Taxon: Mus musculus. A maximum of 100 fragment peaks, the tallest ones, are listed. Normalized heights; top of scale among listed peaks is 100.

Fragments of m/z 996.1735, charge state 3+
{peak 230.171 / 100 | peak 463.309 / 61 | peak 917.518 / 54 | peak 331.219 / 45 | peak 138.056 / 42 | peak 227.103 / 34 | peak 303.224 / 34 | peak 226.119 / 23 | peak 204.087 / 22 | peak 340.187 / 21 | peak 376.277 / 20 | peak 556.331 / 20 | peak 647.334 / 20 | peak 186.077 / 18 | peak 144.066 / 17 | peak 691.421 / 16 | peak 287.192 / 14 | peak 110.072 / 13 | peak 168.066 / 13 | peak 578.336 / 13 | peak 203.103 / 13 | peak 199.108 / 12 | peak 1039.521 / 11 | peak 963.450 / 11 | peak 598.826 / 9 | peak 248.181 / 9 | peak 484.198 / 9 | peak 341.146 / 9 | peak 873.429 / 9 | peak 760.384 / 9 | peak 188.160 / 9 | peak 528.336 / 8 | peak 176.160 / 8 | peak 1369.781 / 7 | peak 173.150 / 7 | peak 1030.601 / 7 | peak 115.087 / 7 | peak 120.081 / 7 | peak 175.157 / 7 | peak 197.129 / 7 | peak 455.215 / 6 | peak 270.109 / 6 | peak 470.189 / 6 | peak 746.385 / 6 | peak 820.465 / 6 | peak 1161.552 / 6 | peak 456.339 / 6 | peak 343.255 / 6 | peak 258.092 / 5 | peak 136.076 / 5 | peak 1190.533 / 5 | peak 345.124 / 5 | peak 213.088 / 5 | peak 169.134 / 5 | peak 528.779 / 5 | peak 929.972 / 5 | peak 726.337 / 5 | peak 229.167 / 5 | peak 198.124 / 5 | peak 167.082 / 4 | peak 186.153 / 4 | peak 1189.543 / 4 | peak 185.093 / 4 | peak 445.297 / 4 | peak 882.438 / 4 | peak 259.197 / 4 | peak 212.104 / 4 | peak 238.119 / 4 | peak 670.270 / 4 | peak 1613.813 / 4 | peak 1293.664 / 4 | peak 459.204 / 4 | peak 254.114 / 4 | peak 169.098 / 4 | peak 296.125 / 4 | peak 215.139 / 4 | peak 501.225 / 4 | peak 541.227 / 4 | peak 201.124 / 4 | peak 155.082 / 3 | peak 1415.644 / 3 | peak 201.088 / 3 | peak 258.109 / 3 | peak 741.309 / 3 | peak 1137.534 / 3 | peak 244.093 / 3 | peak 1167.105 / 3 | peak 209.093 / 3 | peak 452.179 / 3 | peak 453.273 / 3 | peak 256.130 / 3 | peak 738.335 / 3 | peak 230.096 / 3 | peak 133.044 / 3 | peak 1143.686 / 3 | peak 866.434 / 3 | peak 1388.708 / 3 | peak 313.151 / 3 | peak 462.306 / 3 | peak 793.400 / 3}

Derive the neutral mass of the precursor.
Subtract 1.00728 from the m/z and multiply the result by 3: 2985.499 Da.

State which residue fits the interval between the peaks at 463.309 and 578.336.
Measured gap 115.027 versus residue mass 115.027: a match to aspartate (D).

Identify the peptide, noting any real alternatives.
(tmt)-TPQPC(cam)SRPAS(ph)PEPELLPELDSK(tmt) [98%]

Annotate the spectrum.
376.277: y1
463.309: y2
578.336: y3
691.421: y4
820.465: y5
917.518: y6
1030.601: y7
1143.686: y8
1369.781: y10
331.219: b1
556.331: b3
528.779: b7++
445.297: y2-H2O
1167.105: y19-H3PO4++
882.438: b6-H2O
1039.521: b7-NH3
1293.664: b10-H3PO4
647.334: b10-H3PO4++
760.384: b12-H3PO4++
873.429: b14-H3PO4++
929.972: b15-H3PO4++
303.224: a1
528.336: a3
340.187: int(PEL)
345.124: int(PC(cam)S)
453.273: int(PELL)
455.215: int(PELD)
501.225: int(PC(cam)SR)
726.337: int(PQPC(cam)SR)
133.044: imm(C(cam))
230.171: intact tag

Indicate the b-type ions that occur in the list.
b1, b3 and b7.

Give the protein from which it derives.
Kinesin-like protein KIF1A (Kif1a, P33173), residues 1528 to 1549.

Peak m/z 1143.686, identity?
m/z 1143.686 is labelled y8, which refers to the last 8 residues (LLPELDSK), charge 1+.

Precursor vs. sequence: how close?
Calculation gives m/z 996.1714, hence an error of +2.1 ppm.